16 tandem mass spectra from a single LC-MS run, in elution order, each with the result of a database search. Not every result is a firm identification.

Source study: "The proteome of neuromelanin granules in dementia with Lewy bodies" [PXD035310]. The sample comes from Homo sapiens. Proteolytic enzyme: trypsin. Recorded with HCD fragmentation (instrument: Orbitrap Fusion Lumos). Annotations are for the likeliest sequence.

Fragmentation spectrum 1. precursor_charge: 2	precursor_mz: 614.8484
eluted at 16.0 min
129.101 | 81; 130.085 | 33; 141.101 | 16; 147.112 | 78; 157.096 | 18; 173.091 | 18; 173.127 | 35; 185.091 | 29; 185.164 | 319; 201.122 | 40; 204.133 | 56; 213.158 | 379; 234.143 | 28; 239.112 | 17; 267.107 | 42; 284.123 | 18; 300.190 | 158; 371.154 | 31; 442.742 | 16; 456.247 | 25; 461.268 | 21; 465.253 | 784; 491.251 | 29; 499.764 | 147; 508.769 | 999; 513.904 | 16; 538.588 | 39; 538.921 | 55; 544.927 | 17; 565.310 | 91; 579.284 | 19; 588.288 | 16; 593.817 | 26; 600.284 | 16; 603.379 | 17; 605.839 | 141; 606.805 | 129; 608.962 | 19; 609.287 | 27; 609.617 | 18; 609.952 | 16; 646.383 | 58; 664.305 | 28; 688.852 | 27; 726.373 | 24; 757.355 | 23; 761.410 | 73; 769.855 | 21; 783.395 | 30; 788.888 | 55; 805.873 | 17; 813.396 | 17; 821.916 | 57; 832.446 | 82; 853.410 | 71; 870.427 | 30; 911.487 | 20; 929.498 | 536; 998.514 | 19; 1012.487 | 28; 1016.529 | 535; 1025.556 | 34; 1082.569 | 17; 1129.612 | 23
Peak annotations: 147.112 y1 +K, 461.268 y4 +TNV, 646.383 y5 +K[Carbamidomethyl], 761.410 y6 +D, 832.446 y7 +A, 929.498 y8 +P, 465.253 y8^2+, 1016.529 y9 +S, 508.769 y9^2+, 1129.612 y10 +L, 565.310 y10^2+, 213.158 b2 +VL, 300.190 b3 +S, 1082.569 b10, 129.101 y1-H2O, 130.085 y1-NH3, 911.487 y8-H2O, 456.247 y8-H2O^2+, 998.514 y9-H2O, 499.764 y9-H2O^2+, 185.164 a2, 605.839 parent-H2O^2+, 157.096 int(SP-CO), 173.127 int(LS-CO), 185.091 int(SP), 201.122 int(LS), 284.123 int(PAD), 371.154 int(SPAD)
Match: VLSPADK[Carbamidomethyl]TNVK - leaning
Precursor neutral mass: 1227.682 Da

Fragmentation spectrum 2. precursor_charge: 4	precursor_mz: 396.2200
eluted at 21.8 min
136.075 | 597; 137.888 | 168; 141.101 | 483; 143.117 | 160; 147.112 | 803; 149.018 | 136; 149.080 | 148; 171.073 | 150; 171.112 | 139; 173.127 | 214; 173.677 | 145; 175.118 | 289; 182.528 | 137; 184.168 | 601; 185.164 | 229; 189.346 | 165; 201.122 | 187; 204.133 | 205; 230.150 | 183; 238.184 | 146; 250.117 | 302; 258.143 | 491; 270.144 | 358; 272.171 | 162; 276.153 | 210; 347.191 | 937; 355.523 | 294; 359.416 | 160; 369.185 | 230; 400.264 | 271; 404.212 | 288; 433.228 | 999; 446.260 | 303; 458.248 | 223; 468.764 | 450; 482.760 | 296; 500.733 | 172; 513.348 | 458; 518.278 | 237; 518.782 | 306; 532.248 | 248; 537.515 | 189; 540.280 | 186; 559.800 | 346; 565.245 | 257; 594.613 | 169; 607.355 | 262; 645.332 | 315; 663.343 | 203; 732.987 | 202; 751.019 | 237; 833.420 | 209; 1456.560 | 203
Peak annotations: 147.112 y1 +K, 276.153 y2 +E, 347.191 y3 +A, 446.260 y4 +V, 270.144 b7^3+, 433.228 b8^2+ +G, 482.760 b9^2+ +V, 518.278 b10^2+ +A, 258.143 y2-H2O, 559.800 b11-H2O^2+, 645.332 b13-NH3^2+, 518.782 b10^2+ 13C
Match: [Carbamidomethyl]-TKEGVVHGVATVAEK - tentative / TKE[Carbamidomethyl]GVVHGVATVAEK - doubtful
Precursor neutral mass: 1580.851 Da

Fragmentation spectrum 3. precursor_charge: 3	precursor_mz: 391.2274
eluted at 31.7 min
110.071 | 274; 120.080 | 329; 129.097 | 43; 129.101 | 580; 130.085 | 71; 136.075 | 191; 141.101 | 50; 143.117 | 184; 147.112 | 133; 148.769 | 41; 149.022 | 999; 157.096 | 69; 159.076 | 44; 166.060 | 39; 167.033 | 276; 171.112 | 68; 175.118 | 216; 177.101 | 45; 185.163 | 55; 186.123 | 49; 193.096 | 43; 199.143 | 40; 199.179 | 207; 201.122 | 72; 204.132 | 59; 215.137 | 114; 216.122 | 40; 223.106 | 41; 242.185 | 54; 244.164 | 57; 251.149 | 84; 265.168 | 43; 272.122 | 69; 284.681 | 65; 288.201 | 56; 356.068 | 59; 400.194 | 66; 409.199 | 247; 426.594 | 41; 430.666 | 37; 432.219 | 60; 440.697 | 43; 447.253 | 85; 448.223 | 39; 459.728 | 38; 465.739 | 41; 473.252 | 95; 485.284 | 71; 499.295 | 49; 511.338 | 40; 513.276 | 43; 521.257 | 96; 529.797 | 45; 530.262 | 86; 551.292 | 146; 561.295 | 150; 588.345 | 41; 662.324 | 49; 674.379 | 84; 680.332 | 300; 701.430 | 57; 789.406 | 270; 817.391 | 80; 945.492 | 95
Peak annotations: 147.112 y1 +K, 447.253 y3 +K[Carbamidomethyl]D, 561.295 y4 +N, 674.379 y5 +I, 789.406 y6 +D, 945.492 y8 +GV, 473.252 y8^2+, 529.797 y9^2+ +I, 129.101 y1-H2O, 130.085 y1-NH3, 199.179 a2
Match: IIGVDINK[Carbamidomethyl]DK - tentative / IIGVDINKD[Carbamidomethyl]K - doubtful
Precursor neutral mass: 1170.660 Da

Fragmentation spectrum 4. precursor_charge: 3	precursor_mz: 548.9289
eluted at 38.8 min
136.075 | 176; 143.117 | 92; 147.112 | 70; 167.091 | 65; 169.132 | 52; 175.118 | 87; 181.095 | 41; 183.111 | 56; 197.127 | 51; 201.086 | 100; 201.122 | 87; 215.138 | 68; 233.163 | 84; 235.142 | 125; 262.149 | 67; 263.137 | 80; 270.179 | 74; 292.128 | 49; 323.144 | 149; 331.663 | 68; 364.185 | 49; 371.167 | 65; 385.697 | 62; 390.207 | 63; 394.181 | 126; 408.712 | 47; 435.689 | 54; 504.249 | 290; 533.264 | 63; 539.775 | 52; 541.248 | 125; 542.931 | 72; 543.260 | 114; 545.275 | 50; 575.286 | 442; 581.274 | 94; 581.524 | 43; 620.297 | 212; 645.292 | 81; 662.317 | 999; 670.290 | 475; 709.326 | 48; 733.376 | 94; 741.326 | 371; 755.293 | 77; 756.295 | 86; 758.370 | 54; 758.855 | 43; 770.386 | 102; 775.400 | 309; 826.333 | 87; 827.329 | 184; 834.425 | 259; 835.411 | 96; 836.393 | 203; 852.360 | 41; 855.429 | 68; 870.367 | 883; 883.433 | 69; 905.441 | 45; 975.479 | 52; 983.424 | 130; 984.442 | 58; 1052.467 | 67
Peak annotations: 175.118 y1 +R, 262.149 y2 +S, 390.207 y3 +Q, 504.249 y4 +N, 575.286 y5 +A, 662.317 y6 +S, 331.663 y6^2+, 775.400 y7 +L, 975.479 y9 +AE, 323.144 b2 +[Carbamidomethyl]-HQ, 394.181 b3 +A, 541.248 b4 +F, 670.290 b5 +E, 741.326 b6 +A, 371.167 b6^2+, 870.367 b7 +E, 435.689 b7^2+, 645.292 y6-NH3, 758.370 y7-NH3, 852.360 b7-H2O, 1052.467 b9-H2O, 167.091 a1, 183.111 int(LS-H2O), 201.086 int(EA), 201.122 int(LS)
Match: [Carbamidomethyl]-HQAFEAELSANQSR - tentative / H[Carbamidomethyl]QAFEAELSANQSR - doubtful
Precursor neutral mass: 1643.765 Da

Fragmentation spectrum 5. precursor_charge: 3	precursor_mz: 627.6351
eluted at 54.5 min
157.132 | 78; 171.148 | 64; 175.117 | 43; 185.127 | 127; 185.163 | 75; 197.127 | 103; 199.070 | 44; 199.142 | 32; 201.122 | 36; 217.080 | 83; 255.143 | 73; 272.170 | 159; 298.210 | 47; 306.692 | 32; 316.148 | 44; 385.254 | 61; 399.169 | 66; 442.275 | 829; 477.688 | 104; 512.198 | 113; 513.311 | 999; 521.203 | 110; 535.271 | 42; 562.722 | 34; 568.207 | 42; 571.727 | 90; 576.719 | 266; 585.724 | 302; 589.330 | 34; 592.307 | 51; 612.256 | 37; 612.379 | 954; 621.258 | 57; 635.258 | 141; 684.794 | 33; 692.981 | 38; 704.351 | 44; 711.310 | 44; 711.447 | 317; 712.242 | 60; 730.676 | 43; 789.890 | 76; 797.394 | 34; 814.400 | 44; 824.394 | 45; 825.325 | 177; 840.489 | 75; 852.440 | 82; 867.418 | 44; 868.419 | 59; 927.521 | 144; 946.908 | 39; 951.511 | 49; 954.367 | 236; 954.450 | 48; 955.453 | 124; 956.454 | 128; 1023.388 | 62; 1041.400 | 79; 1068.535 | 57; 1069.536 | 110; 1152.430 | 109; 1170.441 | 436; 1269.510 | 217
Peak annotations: 175.117 y1 +R, 272.170 y2 +P, 385.254 y3 +I, 442.275 y4 +G, 513.311 y5 +A, 612.379 y6 +V, 306.692 y6^2+, 711.447 y7 +V, 840.489 y8 +E, 927.521 y9 +S, 712.242 b6, 825.325 b7 +I, 954.367 b8 +E, 477.688 b8^2+, 1041.400 b9 +S, 521.203 b9^2+, 1170.441 b10 +E, 585.724 b10^2+, 1269.510 b11 +V, 635.258 b11^2+, 684.794 b12^2+ +V, 255.143 y2-NH3, 1023.388 b9-H2O, 512.198 b9-H2O^2+, 1152.430 b10-H2O, 576.719 b10-H2O^2+, 711.310 b13-H2O^2+, 171.148 int(VV-CO), 199.070 int(ES-H2O), 199.142 int(VV), 217.080 int(ES), 316.148 int(SEV)
Match: GQDH[Carbamidomethyl]C[Carbamidomethyl]GIESEVVAGIPR - doubtful / [Carbamidomethyl]-GQDHC[Carbamidomethyl]GIESEVVAGIPR - doubtful / GQD[Carbamidomethyl]HC[Carbamidomethyl]GIESEVVAGIPR - doubtful
Precursor neutral mass: 1879.883 Da

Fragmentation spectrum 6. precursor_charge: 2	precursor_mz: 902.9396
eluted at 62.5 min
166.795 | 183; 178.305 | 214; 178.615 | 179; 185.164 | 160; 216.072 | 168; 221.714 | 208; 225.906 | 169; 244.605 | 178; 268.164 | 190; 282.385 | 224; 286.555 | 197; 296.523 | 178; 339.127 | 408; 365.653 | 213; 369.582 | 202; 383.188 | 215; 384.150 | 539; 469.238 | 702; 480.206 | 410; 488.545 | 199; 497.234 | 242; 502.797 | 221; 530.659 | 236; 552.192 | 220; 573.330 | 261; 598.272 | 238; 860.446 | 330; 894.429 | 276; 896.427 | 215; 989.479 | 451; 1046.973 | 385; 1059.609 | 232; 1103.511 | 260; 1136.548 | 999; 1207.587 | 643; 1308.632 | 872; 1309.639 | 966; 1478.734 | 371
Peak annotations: 573.330 y5, 860.446 y8 +ATD, 989.479 y9 +E, 1136.548 y10 +F, 1207.587 y11 +A, 1308.632 y12 +T, 1478.734 y14 +GL, 384.150 b4, 497.234 b5 +L, 598.272 b6 +T, 469.238 a5, 894.429 parent-NH3^2+, 383.188 int(PDGL), 1309.639 y12 13C
Match: [Carbamidomethyl]-GPDGLTAFEATDNQAIK - leaning / GPD[Carbamidomethyl]GLTAFEATDNQAIK - doubtful
Precursor neutral mass: 1803.865 Da

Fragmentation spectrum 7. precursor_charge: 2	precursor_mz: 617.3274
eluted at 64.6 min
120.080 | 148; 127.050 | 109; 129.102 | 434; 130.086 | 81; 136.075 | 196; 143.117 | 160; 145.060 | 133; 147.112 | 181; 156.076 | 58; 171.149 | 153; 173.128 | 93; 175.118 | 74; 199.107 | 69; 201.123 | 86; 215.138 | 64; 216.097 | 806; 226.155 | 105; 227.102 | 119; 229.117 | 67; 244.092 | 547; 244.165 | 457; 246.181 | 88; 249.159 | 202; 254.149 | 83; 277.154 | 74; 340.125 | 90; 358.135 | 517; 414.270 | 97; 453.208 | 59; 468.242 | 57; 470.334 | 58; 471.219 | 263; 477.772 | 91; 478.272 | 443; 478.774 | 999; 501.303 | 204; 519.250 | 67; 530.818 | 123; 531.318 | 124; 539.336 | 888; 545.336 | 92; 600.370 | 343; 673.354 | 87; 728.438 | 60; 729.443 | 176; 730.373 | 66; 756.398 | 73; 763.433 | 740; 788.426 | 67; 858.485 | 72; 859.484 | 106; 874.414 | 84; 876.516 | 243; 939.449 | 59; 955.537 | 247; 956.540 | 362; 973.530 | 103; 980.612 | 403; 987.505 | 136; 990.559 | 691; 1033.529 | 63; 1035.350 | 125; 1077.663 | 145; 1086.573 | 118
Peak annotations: 147.112 y1 +K, 244.165 y2 +P, 414.270 y4 +GL, 501.303 y5 +S, 600.370 y6 +V, 763.433 y7 +Y, 876.516 y8 +L, 990.559 y9 +N, 244.092 b2 +[Carbamidomethyl]-DA, 358.135 b3 +N, 471.219 b4 +L, 129.102 y1-H2O, 130.086 y1-NH3, 226.155 y2-H2O, 859.484 y8-NH3, 973.530 y9-NH3, 340.125 b3-H2O, 453.208 b4-H2O, 145.060 a1, 216.097 a2, 249.159 int(LY-CO), 277.154 int(LY), 136.075 immonium Y
Match: [Carbamidomethyl]-DANLYVSGLPK - tentative / D[Carbamidomethyl]ANLYVSGLPK - doubtful
Precursor neutral mass: 1232.640 Da

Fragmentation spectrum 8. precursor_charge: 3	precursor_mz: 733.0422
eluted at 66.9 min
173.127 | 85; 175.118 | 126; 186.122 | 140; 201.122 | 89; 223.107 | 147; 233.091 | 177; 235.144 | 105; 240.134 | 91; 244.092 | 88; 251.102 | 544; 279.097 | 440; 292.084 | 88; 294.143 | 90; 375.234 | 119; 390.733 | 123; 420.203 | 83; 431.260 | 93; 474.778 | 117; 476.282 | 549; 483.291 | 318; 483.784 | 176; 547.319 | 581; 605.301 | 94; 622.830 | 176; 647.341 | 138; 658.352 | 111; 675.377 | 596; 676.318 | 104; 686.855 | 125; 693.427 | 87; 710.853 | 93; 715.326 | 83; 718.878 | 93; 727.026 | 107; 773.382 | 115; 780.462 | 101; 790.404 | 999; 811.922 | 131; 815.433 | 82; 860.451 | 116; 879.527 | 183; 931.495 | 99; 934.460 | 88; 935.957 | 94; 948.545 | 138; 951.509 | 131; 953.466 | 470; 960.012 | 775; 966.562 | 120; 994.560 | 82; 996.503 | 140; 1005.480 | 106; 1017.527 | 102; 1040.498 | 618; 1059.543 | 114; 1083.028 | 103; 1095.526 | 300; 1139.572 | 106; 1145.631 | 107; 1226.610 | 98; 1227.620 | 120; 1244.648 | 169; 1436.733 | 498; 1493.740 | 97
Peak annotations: 175.118 y1 +R, 375.234 y3 +SL, 476.282 y4 +T, 547.319 y5 +A, 675.377 y6 +Q, 790.404 y7 +D, 953.466 y8 +Y, 1040.498 y9 +S, 1139.572 y10 +V, 1226.610 y11 +S, 1436.733 y13 +PL, 718.878 y13^2+, 960.012 y17^2+, 1017.527 y18^2+ +D, 279.097 b2 +YD, 1244.648 b11, 622.830 b11^2+, 658.352 y6-NH3, 773.382 y7-NH3, 951.509 y17-NH3^2+, 1227.620 b11-NH3, 251.102 a2, 173.127 int(SL-CO), 201.122 int(SL), 244.092 int(DQ), 483.291 int(PSLK[Carbamidomethyl]), 647.341 int(PLSVSY), 693.427 int(PSLK[Carbamidomethyl]PL)
Match: YDPSLK[Carbamidomethyl]PLSVSYDQATSLR - leaning
Precursor neutral mass: 2196.105 Da

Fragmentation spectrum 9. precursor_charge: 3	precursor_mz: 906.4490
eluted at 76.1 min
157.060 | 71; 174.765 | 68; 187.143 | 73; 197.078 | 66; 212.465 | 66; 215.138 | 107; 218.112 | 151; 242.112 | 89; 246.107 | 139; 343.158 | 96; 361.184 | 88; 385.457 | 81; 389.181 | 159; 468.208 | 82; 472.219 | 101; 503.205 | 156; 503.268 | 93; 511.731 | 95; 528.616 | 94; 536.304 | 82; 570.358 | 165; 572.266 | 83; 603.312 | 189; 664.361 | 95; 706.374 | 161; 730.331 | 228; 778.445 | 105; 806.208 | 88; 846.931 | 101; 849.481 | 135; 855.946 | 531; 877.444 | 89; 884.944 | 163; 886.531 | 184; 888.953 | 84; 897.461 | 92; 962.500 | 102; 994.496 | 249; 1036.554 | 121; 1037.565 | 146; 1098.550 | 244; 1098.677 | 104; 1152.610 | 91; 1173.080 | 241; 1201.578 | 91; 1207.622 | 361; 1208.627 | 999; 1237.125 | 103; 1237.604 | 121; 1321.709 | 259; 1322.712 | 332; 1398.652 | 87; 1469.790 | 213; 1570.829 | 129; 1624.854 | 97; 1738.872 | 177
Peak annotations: 570.358 y5, 886.531 y8 +STK, 1098.677 y10 +VL, 1624.854 y14, 877.444 y15^2+ +E, 994.496 y17^2+ +SF, 246.107 b2 +[Carbamidomethyl]-TS, 503.205 b4 +QE, 730.331 b6 +NI, 962.500 y17-CH4SO^2+, 218.112 a2
Match: [Carbamidomethyl]-TSQENISFETM[Oxidation]YDVLSTKPVLNK - doubtful
Precursor neutral mass: 2716.325 Da

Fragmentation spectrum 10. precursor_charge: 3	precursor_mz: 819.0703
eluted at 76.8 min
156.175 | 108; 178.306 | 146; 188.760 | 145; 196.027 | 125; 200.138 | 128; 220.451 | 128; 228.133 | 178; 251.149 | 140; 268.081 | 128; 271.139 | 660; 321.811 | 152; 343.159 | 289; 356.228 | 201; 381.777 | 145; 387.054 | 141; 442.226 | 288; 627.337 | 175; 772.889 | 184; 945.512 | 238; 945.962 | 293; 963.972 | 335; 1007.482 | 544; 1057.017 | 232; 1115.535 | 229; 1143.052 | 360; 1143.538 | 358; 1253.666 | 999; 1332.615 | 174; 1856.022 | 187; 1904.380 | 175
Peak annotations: 963.972 y17^2+, 1007.482 y18^2+ +S, 1057.017 y19^2+ +V, 1143.052 y21^2+ +GD, 228.133 b2 +[Carbamidomethyl]-LG, 343.159 b3 +D, 442.226 b4 +V, 200.138 a2
Match: [Carbamidomethyl]-LGDVSPTQIDVSQFGSFKEDTK - doubtful
Precursor neutral mass: 2454.189 Da

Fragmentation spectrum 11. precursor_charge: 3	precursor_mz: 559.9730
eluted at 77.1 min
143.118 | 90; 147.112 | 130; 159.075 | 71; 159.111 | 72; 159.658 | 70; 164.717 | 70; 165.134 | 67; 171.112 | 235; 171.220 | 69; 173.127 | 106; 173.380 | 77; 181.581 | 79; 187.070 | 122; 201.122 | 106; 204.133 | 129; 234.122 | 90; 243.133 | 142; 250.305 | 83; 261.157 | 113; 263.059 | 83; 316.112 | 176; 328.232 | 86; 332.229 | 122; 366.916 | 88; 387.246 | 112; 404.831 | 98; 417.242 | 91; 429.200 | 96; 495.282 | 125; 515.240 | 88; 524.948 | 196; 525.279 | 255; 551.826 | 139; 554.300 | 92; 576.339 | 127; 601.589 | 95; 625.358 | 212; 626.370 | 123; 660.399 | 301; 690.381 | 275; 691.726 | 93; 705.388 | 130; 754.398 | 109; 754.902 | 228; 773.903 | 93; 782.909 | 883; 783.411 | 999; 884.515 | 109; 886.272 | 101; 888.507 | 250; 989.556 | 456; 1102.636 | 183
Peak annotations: 147.112 y1 +K, 332.229 y2 +K[Carbamidomethyl], 660.399 y5 +SQL, 387.246 y6^2+ +L, 888.507 y7 +D, 989.556 y8 +T, 495.282 y8^2+, 1102.636 y9 +L, 551.826 y9^2+, 625.358 y10^2+ +F, 754.398 y12^2+ +EE, 782.909 y13^2+ +G, 171.112 b2 +IG, 773.903 y13-H2O^2+, 143.118 a2, 554.300 parent-NH3^3+, 159.075 int(GE-CO), 173.127 int(LS-CO), 187.070 int(GE), 201.122 int(LS), 261.157 int(FL), 316.112 int(GEE), 783.411 y13^2+ 13C
Match: IGEEFLTDLSQLK[Carbamidomethyl]K - tentative / IGEEFLTDLSQLKK[Carbamidomethyl] - doubtful
Precursor neutral mass: 1676.897 Da

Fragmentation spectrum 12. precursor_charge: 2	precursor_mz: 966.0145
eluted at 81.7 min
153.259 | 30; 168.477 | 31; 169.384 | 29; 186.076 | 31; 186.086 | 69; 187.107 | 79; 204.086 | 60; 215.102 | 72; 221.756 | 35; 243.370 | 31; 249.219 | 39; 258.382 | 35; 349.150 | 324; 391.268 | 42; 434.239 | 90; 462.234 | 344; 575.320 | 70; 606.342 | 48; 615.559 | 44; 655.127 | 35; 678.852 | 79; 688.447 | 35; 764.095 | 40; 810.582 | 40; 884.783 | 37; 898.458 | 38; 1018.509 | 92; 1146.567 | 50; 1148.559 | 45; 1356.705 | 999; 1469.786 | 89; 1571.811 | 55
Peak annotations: 1018.509 y10, 1146.567 y11 +Q, 1356.705 y13 +PL, 678.852 y13^2+, 1469.786 y14 +I, 186.086 b2 +[Carbamidomethyl]-AG, 349.150 b3 +Y, 462.234 b4 +I, 575.320 b5 +I, 434.239 a4
Match: [Carbamidomethyl]-AGYIIPLQGPGLTTTESR - tentative
Precursor neutral mass: 1930.014 Da

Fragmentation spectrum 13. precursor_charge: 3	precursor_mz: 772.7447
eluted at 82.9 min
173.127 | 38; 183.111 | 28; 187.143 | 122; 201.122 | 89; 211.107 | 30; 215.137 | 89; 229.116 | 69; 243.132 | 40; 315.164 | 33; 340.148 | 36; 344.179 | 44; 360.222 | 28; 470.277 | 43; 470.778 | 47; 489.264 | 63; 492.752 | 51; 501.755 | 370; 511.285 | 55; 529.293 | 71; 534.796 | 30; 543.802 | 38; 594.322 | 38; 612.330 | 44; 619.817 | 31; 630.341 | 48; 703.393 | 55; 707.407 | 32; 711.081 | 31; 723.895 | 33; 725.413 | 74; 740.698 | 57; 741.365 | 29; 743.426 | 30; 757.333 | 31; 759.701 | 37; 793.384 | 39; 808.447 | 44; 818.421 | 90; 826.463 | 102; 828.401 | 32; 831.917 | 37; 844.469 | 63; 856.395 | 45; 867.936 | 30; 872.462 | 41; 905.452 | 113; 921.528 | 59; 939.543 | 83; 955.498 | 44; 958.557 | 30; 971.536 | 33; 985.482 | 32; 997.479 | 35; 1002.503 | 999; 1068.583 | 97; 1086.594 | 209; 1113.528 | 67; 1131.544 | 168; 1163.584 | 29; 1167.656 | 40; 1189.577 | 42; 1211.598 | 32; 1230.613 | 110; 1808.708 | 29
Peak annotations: 360.222 y3 +NVK, 489.264 y4 +E, 703.393 y6 +TI, 818.421 y7 +D, 905.452 y8 +S, 1002.503 y9 +P, 501.755 y9^2+, 1131.544 y10 +E, 1230.613 y11 +V, 243.132 b2 +[Formyl]-TL, 344.179 b3 +T, 529.293 b5 +GK, 630.341 b6 +T, 743.426 b7 +I, 844.469 b8 +T, 1086.594 b10 +LE, 543.802 b10^2+, 985.482 y9-NH3, 492.752 y9-H2O^2+, 1113.528 y10-H2O, 511.285 b5-H2O, 612.330 b6-H2O, 725.413 b7-H2O, 826.463 b8-H2O, 939.543 b9-H2O, 470.277 b9-H2O^2+, 1068.583 b10-H2O, 534.796 b10-H2O^2+, 1167.656 b11-H2O, 215.137 a2, 201.122 int(EV-CO), 211.107 int(EV-H2O), 229.116 int(EV), 470.778 b9-H2O^2+ 13C
Match: [Formyl]-TLTGKTITLEVEPSDTIENVK - leaning / TLTGK[Formyl]TITLEVEPSDTIENVK - doubtful
Precursor neutral mass: 2315.212 Da

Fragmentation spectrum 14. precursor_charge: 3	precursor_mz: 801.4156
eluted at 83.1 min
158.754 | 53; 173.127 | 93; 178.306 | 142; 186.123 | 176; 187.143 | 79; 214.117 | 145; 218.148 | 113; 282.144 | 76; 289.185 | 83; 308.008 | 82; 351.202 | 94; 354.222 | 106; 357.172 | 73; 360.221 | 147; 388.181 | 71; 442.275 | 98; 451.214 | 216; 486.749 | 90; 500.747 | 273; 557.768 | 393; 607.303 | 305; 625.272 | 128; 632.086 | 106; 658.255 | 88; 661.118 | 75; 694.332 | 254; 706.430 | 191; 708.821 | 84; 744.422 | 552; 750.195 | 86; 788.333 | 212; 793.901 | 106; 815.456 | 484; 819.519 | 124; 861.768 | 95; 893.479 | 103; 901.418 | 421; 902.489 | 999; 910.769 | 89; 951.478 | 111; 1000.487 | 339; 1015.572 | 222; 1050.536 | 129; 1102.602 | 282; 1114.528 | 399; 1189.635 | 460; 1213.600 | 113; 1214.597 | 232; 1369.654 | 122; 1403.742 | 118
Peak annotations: 218.148 y2 +AK, 289.185 y3 +A, 360.221 y4 +A, 744.422 y8, 815.456 y9 +A, 902.489 y10 +S, 1015.572 y11 +I, 1102.602 y12 +S, 1189.635 y13 +S, 625.272 b5, 788.333 b6 +Y, 901.418 b7 +L, 451.214 b7^2+, 1000.487 b8 +V, 500.747 b8^2+, 1114.528 b9 +N, 557.768 b9^2+, 1213.600 b10 +V, 607.303 b10^2+, 694.332 b12^2+ +SS, 1369.654 b12-H2O, 186.123 int(VN-CO), 214.117 int(VN), 388.181 int(NVSS)
Match: THC[Carbamidomethyl]P[Oxidation]IYLVNVSSISAGDVIAAAK - tentative / TH[Oxidation]C[Carbamidomethyl]PIYLVNVSSISAGDVIAAAK - doubtful
Precursor neutral mass: 2401.225 Da

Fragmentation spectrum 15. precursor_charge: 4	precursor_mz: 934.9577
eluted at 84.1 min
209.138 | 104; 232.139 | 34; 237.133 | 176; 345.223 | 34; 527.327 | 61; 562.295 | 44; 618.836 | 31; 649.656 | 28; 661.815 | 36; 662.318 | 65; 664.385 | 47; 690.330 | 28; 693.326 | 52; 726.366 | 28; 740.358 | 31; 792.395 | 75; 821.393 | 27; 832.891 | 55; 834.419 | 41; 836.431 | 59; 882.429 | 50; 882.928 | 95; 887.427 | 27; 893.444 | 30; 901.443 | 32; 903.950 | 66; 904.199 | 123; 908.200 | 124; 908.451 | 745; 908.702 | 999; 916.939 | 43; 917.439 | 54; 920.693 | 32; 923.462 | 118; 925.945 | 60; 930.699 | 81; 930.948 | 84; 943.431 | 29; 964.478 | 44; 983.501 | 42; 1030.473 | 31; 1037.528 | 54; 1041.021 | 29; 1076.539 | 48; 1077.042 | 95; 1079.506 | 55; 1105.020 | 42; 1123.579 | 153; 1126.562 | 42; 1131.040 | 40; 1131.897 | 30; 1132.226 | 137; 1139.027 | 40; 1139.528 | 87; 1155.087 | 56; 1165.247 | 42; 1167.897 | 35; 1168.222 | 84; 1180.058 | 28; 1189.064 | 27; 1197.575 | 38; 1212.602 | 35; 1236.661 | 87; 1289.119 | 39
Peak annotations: 232.139 y2 +GR, 345.223 y3 +I, 943.431 y8, 1030.473 y9 +S, 887.427 y16^2+, 237.133 b2 +HV, 693.326 b7, 792.395 b8 +V, 893.444 b9 +T, 964.478 b10 +A, 1079.506 b11 +D, 661.815 b13^2+ +KD, 690.330 b14^2+ +G, 832.891 b17^2+ +VAD, 882.429 b18^2+ +V, 925.945 b19^2+ +S, 1197.575 b24^2+, 916.939 b19-H2O^2+, 917.439 b19-NH3^2+, 1139.027 b23-H2O^2+, 1139.528 b23-NH3^2+, 1189.064 b24-NH3^2+, 1289.119 b26-NH3^2+, 209.138 a2, 930.699 parent-NH3^4+, 882.928 b18^2+ 13C, 930.948 parent-NH3^4+ 13C
Match: HVGDLGNVTADKDGVADVSIEDSVISLSGDH[Oxidation]C[Carbamidomethyl]IIGR - doubtful
Precursor neutral mass: 3735.802 Da

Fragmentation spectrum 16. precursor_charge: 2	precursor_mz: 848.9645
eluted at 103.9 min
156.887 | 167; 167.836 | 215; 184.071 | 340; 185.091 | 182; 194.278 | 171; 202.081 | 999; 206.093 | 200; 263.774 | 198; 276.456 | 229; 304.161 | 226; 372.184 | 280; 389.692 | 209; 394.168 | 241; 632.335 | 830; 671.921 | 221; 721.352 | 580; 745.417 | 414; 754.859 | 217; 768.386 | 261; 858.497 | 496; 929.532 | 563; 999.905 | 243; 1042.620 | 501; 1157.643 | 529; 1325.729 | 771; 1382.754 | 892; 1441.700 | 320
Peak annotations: 304.161 y2 +ER, 632.335 y6, 745.417 y7 +L, 858.497 y8 +L, 929.532 y9 +A, 1042.620 y10 +L, 1157.643 y11 +D, 1325.729 y13 +PA, 1382.754 y14 +G, 202.081 b2 +[Carbamidomethyl]-SG, 372.184 b4 +LG, 768.386 b8, 184.071 b2-H2O
Match: [Carbamidomethyl]-SGLGPADLALLGLSAER - leaning
Precursor neutral mass: 1695.914 Da